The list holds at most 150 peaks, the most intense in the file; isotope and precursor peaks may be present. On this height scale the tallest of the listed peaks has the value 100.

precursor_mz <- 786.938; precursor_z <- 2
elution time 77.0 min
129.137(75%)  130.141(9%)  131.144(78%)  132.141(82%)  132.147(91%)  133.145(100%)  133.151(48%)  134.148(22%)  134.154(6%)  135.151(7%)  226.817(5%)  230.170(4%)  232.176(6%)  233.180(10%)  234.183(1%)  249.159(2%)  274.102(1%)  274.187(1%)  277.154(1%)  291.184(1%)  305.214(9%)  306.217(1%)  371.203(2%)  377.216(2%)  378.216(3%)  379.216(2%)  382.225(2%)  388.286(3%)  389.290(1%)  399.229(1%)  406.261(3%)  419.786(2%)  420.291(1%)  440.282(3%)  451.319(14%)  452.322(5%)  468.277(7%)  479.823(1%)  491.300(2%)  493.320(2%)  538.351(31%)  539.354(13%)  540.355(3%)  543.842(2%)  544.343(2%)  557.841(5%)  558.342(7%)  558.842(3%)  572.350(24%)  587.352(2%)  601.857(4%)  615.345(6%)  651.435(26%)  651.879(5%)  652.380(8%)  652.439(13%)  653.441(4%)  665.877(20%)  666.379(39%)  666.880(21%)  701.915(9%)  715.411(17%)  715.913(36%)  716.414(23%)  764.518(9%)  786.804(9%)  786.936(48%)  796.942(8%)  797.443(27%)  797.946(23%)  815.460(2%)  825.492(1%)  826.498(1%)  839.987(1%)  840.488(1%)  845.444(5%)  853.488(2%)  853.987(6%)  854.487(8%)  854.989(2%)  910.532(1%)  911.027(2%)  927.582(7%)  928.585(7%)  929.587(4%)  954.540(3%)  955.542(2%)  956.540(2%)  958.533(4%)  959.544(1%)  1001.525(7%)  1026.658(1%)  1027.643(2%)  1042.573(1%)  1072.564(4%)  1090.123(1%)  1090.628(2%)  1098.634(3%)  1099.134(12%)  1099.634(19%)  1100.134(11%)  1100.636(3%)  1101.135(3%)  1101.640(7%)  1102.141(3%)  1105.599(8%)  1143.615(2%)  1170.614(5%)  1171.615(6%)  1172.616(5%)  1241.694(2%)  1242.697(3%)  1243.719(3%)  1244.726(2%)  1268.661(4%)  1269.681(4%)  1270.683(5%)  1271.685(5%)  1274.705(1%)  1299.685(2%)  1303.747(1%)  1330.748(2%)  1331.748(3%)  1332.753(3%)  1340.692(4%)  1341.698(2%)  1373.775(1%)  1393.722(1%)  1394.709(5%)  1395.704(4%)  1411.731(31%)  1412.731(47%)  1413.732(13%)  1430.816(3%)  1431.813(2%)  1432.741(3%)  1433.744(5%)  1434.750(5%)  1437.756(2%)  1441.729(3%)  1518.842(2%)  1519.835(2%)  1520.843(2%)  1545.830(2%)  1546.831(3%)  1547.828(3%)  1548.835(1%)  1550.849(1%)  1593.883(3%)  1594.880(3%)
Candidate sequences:
#1 (tmtpro)-YFISADALNVR (0.99)
Chemical formula: C66[13C]7H114N16[15N]2O20
Cleavages seen: 7 of 10
Residues the ladder does not order: A5-D6, L8-N9, V10-R11
Annotation: 274.19 y2 +VR | 572.35 y5 +ALN | 845.44 y8 +SAD | 958.53 y9 +I | 1105.60 y10 +F | 468.28 b1 +(tmtpro)-Y | 615.35 b2 +F | 815.46 b4 +IS | 1001.53 b6 +AD | 1072.56 b7 +A | 1299.69 b9 +LN | 371.20 y3-NH3 | 797.44 b4-H2O | 440.28 a1 | 587.35 a2 | 1271.69 a9 | 786.94 p(2+) | 305.21 intact tag | 129.14 tag reporter | 130.14 tag reporter | 131.14 tag reporter | 132.14 tag reporter | 132.15 tag reporter | 133.15 tag reporter | 133.15 tag reporter | 134.15 tag reporter | 134.15 tag reporter | 135.15 tag reporter | 306.22 intact tag 13C | 959.54 y9 13C

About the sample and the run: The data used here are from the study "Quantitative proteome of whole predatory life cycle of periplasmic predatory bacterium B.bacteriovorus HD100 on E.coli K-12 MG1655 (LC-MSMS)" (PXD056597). Origin (species): Bdellovibrio bacteriovorus HD100. Digestion: trypsin. Measured on Orbitrap Fusion Lumos.